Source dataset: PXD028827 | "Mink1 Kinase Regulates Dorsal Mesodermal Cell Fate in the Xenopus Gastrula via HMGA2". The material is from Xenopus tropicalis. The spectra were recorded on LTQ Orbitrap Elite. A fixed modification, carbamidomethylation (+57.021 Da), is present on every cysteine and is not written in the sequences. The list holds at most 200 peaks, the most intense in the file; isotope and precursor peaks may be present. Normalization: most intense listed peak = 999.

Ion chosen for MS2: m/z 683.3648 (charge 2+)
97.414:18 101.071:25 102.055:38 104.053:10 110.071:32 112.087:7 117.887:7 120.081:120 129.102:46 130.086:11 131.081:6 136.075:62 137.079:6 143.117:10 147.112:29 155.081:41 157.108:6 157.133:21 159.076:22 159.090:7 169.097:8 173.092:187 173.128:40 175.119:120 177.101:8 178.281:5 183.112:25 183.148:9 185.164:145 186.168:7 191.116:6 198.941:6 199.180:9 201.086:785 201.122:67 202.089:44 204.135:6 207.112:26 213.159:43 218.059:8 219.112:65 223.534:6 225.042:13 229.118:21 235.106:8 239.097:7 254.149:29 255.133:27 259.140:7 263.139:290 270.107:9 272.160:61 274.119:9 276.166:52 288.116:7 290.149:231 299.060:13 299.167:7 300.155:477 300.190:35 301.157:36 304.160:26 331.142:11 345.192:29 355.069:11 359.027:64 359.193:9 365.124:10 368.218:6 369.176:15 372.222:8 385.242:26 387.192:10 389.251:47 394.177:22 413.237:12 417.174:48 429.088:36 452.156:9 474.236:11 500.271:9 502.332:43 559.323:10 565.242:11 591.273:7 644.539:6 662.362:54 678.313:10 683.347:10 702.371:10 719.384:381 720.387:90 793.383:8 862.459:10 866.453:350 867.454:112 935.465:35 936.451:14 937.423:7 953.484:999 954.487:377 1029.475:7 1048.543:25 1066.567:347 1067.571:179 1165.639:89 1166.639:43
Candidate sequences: {"AEVISFGCIITR": "99%"}
Mods: only the fixed ones
Chemical formula: C60H100N16O18S
Fragment matches: 102.055 (immonium E); 112.087 (immonium R-NH3); 120.081 (immonium F); 157.108 (y1-H2O); 173.092 (a2); 173.128 (internal IS-CO); 175.119 (y1); 183.112 (internal IS-H2O); 185.164 (internal VI-CO); 186.168 (internal VI-CO+i); 201.086 (b2); 201.122 (internal IS); 202.089 (b2+i); 207.112 (internal SF-CO); 213.159 (internal VI); 218.059 (internal GC); 229.118 (internal EV); 235.106 (internal SF); 259.140 (y2-NH3); 272.160 (a3); 274.119 (internal CI); 276.166 (y2); 300.155 (b3); 300.190 (internal VIS); 301.157 (b3+i); 331.142 (internal GCI); 365.124 (internal FGC); 372.222 (y3-NH3); 385.242 (a4); 389.251 (y3); 413.237 (b4); 452.156 (internal SFGC); 500.271 (b5); 502.332 (y4); 662.362 (y5); 719.384 (y6); 720.387 (y6+i); 866.453 (y7); 867.454 (y7+i); 936.451 (y8-NH3); 953.484 (y8); 954.487 (y8+i); 1066.567 (y9); 1067.571 (y9+i); 1165.639 (y10); 1166.639 (y10+i)